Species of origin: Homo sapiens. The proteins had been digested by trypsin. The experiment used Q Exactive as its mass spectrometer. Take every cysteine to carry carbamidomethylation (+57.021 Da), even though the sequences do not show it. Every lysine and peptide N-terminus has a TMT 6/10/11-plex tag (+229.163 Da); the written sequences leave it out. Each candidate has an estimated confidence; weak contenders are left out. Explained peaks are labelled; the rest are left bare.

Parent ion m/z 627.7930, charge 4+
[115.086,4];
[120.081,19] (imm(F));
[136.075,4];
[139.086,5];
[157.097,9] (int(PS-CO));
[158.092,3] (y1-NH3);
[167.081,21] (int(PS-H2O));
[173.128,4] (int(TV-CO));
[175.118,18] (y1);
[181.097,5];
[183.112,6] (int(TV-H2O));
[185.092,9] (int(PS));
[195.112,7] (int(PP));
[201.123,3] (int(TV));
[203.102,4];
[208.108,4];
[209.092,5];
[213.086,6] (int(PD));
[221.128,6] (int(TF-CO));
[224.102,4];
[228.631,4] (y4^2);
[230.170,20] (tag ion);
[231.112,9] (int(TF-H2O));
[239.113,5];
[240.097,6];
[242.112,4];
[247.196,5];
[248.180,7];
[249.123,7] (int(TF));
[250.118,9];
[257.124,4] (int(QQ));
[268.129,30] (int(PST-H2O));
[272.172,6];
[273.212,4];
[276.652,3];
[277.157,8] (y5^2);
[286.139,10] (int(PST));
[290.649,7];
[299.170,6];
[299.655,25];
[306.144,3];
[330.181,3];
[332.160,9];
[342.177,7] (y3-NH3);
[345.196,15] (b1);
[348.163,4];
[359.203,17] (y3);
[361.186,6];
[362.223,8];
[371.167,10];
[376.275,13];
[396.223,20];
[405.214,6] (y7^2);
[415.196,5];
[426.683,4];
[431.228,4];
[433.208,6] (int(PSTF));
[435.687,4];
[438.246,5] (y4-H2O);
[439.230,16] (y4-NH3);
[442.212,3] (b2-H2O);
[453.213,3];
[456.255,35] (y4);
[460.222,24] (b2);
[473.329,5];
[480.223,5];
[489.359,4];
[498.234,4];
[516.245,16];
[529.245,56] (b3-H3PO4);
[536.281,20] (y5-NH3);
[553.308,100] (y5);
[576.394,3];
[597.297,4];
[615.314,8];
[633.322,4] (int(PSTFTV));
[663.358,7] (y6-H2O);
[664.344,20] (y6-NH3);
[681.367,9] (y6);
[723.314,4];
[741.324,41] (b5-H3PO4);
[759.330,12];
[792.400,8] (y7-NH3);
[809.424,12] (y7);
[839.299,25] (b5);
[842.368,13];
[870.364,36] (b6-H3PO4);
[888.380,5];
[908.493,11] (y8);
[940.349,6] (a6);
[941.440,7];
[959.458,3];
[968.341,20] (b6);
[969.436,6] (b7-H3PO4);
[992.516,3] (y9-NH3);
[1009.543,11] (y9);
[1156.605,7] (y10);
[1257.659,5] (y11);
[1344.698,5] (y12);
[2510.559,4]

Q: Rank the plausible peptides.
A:
  DDS[+79.9663]PDEVPSTFTVQQPPPSR (confident)